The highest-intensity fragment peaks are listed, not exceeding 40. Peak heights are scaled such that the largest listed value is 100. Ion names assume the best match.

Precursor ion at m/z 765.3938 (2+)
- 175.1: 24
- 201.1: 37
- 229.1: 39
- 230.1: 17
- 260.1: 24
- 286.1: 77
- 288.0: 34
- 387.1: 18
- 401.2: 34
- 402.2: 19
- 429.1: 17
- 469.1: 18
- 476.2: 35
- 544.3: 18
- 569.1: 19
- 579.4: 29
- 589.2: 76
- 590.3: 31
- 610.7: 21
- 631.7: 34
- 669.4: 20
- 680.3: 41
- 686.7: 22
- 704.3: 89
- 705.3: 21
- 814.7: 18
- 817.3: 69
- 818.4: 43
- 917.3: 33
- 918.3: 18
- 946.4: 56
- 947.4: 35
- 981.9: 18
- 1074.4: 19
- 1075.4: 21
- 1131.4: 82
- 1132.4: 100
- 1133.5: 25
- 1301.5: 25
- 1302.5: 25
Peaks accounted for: 175.1 y1 | 476.2 y4 | 589.2 y5 | 704.3 y6 | 817.3 y7 | 946.4 y8 | 1074.4 y9 | 1131.4 y10 | 1301.5 y12 | 229.1 b2 | 286.1 b3 | 387.1 y3-H2O | 201.1 a2 | 590.3 y5 M+1 | 705.3 y6 M+1 | 818.4 y7 M+1 | 947.4 y8 M+1 | 1302.5 y12 M+1
Best candidate: VEGLGQEIDIATER, almost certain, 99%
Explained intensity: 57%
Backbone bonds with an ion: 10 of 13
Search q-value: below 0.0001
Protein's organism: Trichodesmium erythraeum
Precursor neutral mass: 1528.773 Da

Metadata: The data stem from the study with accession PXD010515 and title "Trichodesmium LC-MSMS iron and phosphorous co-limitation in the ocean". Species: Trichodesmium erythraeum IMS101. Experimental condition: strain: IMS101. The peptides come from proteins digested with trypsin. Recorded on Orbitrap Fusion. Low-resolution MS/MS; allow 0.5 m/z on fragment masses.